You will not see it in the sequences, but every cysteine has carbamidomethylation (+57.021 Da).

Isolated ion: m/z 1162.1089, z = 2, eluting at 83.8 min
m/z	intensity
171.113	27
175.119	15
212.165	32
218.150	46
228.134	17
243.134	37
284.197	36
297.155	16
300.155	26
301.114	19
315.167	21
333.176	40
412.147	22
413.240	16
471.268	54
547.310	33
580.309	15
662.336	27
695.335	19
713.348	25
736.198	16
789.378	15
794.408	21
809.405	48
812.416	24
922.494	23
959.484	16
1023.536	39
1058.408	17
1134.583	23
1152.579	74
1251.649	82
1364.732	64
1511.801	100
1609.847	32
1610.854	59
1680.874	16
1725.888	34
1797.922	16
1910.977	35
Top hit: GLLEGGADVFLVETIFDTLN(deam)AK (prob. 0.99)
Mods: deamidation on N20
Elemental formula: C106H167N23O35
Mass error: +1.6 ppm
Cleavages seen: 16 of 21
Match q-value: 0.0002
Precursor neutral mass: 2322.203 Da
Residues whose order the peaks leave open: G1-L2, G5-A7, T18-L19, A21-K22
Ion assignments: 1511.80 y13 | 1251.65 y11 | 1152.58 y10 | 1364.73 y12 | 809.41 y7 | 218.15 y2 | 333.18 y3 | 1023.54 y9 | 243.13 int(LE) | 284.20 b3 | 1910.98 y18 | 1725.89 y15 | 547.31 y5 | 662.34 y6 | 171.11 b2 | 300.16 int(LEG) | 713.35 b8 | 812.42 b9 | 922.49 y8 | 794.41 b9-18 | 315.17 y3-18 | 695.34 b8-18 | 301.11 int(GGAD) | 413.24 b4 | 959.48 b10 | 580.31 b7-18

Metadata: The sample material stems from Cupriavidus necator H16. Recorded for this sample: strain: H16 (DSM 428); genome: GCA_000009285.2; material: whole cells; setting: chemostat steady state; medium: minimal medium, ammonium limitation (fructose carbon source); dilution rate: 0.25 per hour. Enzymatic digestion was performed using trypsin. The peptide ions were fragmented by HCD; the mass spectrometer was Q Exactive HF.